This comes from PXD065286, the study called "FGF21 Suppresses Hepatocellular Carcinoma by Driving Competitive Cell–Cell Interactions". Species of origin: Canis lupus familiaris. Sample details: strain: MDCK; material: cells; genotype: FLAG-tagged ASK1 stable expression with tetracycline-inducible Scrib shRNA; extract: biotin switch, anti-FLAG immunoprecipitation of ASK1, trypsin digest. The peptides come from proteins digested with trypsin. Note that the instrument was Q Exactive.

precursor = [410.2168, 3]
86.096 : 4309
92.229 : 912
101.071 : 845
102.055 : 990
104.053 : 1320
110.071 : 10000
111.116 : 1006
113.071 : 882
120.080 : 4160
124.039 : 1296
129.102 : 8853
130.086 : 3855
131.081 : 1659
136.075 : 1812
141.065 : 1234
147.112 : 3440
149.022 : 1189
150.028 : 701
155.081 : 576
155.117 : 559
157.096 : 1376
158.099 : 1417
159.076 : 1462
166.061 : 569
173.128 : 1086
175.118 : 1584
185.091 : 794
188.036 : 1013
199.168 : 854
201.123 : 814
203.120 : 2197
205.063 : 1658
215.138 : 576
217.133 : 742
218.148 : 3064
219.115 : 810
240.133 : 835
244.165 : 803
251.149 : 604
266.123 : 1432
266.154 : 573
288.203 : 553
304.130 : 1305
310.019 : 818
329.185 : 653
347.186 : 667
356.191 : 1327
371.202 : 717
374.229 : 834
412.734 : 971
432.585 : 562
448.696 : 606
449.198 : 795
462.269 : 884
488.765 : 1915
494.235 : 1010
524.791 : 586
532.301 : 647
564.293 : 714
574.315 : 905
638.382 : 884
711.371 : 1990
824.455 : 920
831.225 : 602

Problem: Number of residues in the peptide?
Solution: The peptide is 11 residues long.

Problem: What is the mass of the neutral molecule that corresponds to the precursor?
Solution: 1227.629 Da, i.e. (m/z − 1.00728) × 3.

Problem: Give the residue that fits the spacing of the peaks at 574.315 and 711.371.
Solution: Gap of 137.056 observed, consistent with residue mass 137.059 for histidine (H).

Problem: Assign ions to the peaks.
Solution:
ion	m/z
y1 +K	147.112
y2 +A	218.148
y3 +E	347.186
y5 +QV	574.315
y6 +H	711.371
y6^2	356.191
y7 +I	824.455
y7^2	412.734
y8^2 +V	462.269
y10^2 +GM[Oxidation]	564.293
b2 +TG	159.076
y1-H2O	129.102
y1-NH3	130.086
y2-NH3	201.123
y3-H2O	329.185
b2-H2O	141.065
a2	131.081
internal-GM[Oxidation]	205.063
internal-IH	251.149
internal-HQ	266.123
internal-GM[Oxidation]V	304.130
internal-HQVE	494.235
L/I immonium	86.096
Q immonium	101.071
E immonium	102.055
M immonium	104.053
H immonium	110.071

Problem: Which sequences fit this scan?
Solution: TGM[Oxidation]VIHQVEAK - 99%

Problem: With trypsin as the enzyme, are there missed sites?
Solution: Missed cleavages: none.

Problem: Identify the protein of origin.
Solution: Spindlin 1 (SPIN1, A0A8P0TVF1), residues 308 to 318.

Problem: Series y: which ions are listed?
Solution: y1, y2, y3, y5, y6, y7, y8 and y10.

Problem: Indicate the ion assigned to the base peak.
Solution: m/z: 110.071 | Ion: H immonium | Description: the immonium ion of histidine